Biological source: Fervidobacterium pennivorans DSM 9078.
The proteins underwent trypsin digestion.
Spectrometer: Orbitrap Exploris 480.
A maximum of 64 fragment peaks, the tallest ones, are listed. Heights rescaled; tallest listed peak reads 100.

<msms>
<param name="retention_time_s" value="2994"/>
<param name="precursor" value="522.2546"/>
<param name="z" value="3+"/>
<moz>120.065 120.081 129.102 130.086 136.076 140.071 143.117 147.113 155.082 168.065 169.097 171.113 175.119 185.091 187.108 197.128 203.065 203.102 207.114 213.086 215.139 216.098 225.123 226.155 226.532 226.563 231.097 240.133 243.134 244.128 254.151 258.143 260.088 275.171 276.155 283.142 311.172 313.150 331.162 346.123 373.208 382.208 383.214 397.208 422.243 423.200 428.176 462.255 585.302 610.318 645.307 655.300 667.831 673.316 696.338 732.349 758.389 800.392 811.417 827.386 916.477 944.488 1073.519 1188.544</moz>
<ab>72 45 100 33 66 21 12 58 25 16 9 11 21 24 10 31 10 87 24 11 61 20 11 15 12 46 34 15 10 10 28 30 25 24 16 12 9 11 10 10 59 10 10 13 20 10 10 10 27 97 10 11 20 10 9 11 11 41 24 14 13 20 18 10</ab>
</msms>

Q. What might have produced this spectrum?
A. TEDPFDREISVEK
Est. probability: 0.99

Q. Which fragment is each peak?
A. F immonium (120.081), y1-H2O (129.102), y1-NH3 (130.086), y1 (147.113), a2 (203.102), b2-H2O (213.086), b2 (231.097), y2-H2O (258.143), y2 (276.155), b3 (346.123), y4 (462.255), y10 2+ (610.318), b11 2+ (645.307), y11 2+ (667.831), y12 2+ (732.349)

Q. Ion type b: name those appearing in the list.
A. b2, b3 and b11.

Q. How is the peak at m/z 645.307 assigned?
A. m/z: 645.307 | Ion: b11 2+ | Description: the first 11 residues (TEDPFDREISV), charge 2+